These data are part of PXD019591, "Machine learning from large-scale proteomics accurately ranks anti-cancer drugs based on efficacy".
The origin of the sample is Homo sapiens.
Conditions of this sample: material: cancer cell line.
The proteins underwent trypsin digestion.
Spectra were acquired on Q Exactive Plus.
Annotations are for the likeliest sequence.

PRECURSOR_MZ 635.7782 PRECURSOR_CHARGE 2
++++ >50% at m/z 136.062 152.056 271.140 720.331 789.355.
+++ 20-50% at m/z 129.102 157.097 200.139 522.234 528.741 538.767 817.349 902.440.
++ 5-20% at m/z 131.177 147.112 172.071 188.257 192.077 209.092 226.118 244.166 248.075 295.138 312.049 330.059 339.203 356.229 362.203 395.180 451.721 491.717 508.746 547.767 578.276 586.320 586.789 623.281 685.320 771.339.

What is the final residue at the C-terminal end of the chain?
K, that is, lysine.

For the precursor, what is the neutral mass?
The expression (m/z − 1.00728) × 2 evaluates to 1269.542 Da.

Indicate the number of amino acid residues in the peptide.
It contains 11 residues.

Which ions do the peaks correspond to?
147.11	y1 +K
362.20	y3 +TN
522.23	y4 +C(cam)
623.28	y5 +T
720.33	y6 +P
157.10	b2 +VG
271.14	b3 +N
789.36	y7-H3PO4
395.18	y7-H3PO4 2+
902.44	y8-H3PO4
451.72	y8-H3PO4 2+
508.75	y9-H3PO4 2+
129.10	a2
586.79	precursor-H3PO4 2+
172.07	int GN

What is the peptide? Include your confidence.
VGNIS(ph)PTC(cam)TNK (prob. 0.99)

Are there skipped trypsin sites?
No.

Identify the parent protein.
RNA-binding protein 4 (RBM4, Q9BWF3), residues 82 to 92.

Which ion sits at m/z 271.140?
m/z 271.140: b3, the first 3 residues (VGN), charge 1+.